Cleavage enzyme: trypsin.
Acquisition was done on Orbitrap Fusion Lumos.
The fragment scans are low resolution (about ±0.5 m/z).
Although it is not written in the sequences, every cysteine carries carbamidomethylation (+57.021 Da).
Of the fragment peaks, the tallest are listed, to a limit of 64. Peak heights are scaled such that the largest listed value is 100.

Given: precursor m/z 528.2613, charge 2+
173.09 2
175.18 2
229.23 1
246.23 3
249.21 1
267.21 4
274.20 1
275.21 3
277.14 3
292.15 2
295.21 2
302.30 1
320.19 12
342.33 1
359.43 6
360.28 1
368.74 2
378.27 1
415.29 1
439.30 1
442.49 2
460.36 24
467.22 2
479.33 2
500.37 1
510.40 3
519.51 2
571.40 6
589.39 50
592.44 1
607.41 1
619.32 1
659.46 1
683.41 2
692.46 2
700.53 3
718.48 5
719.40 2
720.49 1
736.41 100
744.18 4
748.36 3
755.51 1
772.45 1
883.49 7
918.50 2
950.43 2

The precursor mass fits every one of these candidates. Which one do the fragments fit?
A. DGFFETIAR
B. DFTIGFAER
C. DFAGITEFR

DGFFETIAR, listed as A. Match counts for b and y ions: 13 for A, 2 for B and 1 for C.

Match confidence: almost certain
Interpreted peaks: 175.18 (y1), 246.23 (y2), 292.15 (a3), 320.19 (b3), 359.43 (y3), 360.28 (y3 isotope), 368.74 (y6++), 460.36 (y4), 467.22 (b4), 519.51 (prec-H2O++), 571.40 (y5-H2O), 589.39 (y5), 718.48 (y6-H2O), 736.41 (y6), 883.49 (y7)